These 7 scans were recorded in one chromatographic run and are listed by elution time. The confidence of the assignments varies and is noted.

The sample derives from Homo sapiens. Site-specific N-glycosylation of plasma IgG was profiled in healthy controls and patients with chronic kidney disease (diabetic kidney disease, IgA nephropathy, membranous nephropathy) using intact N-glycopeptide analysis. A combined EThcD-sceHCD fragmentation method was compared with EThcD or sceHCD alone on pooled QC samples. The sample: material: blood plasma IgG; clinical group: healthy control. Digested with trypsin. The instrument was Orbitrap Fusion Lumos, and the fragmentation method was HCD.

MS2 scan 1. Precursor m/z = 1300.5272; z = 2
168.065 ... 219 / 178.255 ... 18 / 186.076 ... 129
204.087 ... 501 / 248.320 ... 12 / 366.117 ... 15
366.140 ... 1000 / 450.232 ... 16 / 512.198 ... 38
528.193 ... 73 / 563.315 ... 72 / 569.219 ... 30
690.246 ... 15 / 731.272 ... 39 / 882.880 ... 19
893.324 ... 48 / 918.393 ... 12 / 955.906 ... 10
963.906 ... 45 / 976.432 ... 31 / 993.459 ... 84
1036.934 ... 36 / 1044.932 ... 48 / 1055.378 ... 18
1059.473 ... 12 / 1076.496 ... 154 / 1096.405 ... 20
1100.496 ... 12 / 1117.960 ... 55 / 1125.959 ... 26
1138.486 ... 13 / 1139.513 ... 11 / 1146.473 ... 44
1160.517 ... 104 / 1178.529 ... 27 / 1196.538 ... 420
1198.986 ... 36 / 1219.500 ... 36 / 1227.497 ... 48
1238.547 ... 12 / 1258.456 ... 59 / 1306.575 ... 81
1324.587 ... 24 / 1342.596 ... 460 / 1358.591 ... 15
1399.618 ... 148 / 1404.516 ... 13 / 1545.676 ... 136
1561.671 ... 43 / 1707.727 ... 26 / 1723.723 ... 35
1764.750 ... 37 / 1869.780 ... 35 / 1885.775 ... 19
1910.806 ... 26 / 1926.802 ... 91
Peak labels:
ion	m/z
y4	450.232
y5	563.315
HexNAc-2H2O	168.065
HexNAc-H2O	186.076
HexNAc	204.087
HexHexNAc	366.140
HexHexNAcFuc	512.198
Hex2HexNAc	528.193
Y0	993.459
Y1	1196.538
Y1+Fuc	1342.596
Y2	1399.618
Y2+Fuc	1545.676
Y3	1561.671
Y4	1723.723
Y5	1885.775
Possible sequences:
1. N[Glycan:HexNAc4Hex4Fuc1]NSDISSTR, high, 90%
Source protein: Immunoglobulin heavy constant mu (IGHM, P01871)

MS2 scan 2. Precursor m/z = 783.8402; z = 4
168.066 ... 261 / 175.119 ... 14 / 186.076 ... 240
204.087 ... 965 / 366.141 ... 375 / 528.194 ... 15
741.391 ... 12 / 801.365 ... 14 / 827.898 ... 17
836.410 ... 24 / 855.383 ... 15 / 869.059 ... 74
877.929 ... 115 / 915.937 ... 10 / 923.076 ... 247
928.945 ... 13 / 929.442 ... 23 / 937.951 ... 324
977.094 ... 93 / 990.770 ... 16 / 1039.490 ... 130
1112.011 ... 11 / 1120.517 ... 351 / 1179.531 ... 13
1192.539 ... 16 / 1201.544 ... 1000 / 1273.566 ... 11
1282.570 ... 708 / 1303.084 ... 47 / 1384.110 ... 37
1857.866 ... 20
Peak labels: nothing assigned
Possible sequences: not identified

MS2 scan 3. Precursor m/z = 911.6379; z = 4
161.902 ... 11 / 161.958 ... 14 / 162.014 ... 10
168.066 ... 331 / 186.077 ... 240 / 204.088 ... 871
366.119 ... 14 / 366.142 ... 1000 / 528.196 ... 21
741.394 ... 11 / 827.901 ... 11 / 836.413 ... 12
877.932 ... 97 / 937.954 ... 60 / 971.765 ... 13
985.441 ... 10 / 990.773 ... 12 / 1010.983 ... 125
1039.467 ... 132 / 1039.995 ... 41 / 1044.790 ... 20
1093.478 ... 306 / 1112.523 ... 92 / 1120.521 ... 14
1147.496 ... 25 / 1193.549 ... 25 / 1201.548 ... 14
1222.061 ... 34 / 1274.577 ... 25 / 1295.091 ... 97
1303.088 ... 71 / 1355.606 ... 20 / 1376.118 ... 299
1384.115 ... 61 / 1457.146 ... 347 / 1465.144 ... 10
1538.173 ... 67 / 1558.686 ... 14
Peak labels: nothing assigned
Possible sequences: unknown

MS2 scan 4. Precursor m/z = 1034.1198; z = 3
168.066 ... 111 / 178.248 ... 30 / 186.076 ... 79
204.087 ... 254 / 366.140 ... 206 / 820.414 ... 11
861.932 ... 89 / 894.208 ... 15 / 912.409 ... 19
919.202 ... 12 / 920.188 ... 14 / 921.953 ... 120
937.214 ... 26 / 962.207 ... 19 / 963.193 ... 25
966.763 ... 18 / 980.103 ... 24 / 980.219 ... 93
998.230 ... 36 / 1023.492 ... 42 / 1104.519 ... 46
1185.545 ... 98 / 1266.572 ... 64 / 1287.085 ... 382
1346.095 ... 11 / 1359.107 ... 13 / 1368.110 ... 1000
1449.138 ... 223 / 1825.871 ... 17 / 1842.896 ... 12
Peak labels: nothing assigned
Possible sequences: unidentified

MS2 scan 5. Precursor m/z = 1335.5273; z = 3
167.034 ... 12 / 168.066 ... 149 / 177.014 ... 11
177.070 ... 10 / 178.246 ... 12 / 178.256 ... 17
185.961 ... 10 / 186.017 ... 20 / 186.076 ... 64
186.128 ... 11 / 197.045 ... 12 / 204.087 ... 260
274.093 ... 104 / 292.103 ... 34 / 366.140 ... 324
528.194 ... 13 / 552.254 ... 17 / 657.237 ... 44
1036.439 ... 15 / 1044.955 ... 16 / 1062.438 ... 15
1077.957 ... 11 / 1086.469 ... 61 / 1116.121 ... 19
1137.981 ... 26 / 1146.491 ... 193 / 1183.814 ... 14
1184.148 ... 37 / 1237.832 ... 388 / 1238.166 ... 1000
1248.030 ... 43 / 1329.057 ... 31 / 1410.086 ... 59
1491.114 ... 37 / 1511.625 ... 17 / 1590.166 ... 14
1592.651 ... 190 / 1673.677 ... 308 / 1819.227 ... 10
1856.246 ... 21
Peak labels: nothing assigned
Possible sequences: no reliable match

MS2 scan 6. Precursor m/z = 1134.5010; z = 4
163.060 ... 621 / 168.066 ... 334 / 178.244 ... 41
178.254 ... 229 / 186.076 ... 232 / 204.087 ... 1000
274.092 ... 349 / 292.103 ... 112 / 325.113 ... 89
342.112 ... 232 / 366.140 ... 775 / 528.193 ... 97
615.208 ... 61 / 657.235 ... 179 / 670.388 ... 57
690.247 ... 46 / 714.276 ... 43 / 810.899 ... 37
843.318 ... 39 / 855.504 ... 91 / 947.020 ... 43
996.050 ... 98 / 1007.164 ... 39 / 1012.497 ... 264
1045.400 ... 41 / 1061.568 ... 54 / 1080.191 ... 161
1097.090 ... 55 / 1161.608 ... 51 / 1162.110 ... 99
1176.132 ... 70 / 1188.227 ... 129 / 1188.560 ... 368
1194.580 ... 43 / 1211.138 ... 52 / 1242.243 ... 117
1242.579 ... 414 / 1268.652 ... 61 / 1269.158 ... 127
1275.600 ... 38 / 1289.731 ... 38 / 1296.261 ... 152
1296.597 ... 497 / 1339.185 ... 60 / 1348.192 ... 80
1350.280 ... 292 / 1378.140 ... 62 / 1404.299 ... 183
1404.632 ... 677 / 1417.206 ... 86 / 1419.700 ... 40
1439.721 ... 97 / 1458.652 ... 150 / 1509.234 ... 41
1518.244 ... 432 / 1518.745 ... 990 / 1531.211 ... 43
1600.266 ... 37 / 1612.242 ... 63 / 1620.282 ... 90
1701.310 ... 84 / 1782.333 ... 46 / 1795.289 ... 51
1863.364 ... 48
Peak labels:
ion	m/z
y2	342.112
y5	615.208
y6	714.276
y7	843.318
y9	1045.400
b6	670.388
b8	855.504
b12	1289.731
HexNAc-2H2O	168.066
HexNAc-H2O	186.076
HexNAc	204.087
HexHexNAc	366.140
Hex2HexNAc	528.193
Y1^3	1012.497
Y2^3	1080.191
Y4^3	1188.227
Y5^3	1242.243
Y1^2	1518.244
Y4^3 13C	1188.560
Y5^3 13C	1242.579
Y1^2 13C	1518.745
Possible sequences:
1. TIDRLAGKPTHVNVSVVMAEVDGTC[Carbamidomethyl]Y carrying about 1703 Da of N-glycan of unsettled composition, high, 90%

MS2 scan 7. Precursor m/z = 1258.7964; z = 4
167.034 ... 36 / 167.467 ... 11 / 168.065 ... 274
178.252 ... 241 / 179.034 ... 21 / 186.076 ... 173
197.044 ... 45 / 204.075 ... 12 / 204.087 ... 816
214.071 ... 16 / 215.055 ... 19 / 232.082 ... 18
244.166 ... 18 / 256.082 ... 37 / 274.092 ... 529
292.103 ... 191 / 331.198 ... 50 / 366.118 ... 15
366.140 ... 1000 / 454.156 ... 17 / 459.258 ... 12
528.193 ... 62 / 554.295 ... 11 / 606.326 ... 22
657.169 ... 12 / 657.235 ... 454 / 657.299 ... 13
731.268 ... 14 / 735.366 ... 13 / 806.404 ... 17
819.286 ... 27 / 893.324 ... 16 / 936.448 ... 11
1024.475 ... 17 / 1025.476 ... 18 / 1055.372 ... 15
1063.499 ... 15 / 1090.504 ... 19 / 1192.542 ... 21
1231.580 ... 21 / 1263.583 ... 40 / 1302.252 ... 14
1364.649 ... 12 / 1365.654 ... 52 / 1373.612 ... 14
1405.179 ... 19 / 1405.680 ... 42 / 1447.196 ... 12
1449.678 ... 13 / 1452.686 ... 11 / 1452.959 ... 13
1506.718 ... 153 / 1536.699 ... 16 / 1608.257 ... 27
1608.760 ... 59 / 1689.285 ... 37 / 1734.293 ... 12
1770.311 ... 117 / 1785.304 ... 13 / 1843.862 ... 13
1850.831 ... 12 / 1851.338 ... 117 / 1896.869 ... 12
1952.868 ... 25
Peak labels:
ion	m/z
y2	244.166
y3	331.198
y4	459.258
y5	606.326
y6	735.366
y7	806.404
y9	1063.499
y10	1192.542
y11	1263.583
y13	1449.678
y14	1536.699
b5	554.295
HexNAc-2H2O	168.065
HexNAc-H2O	186.076
HexNAc	204.087
HexHexNAc	366.140
Hex2HexNAc	528.193
Y0^2	1405.179
Y1^2	1506.718
Y2^2	1608.257
Y3^2	1689.285
Y4^2	1770.311
Y5^2	1851.338
Y0^2 13C	1405.680
Y2^2 13C	1608.760
Possible sequences:
1. LPTQNITFQTESSVAEQEAEFQSPK plus an N-glycan near 2223 Da; its composition is open, high, 90%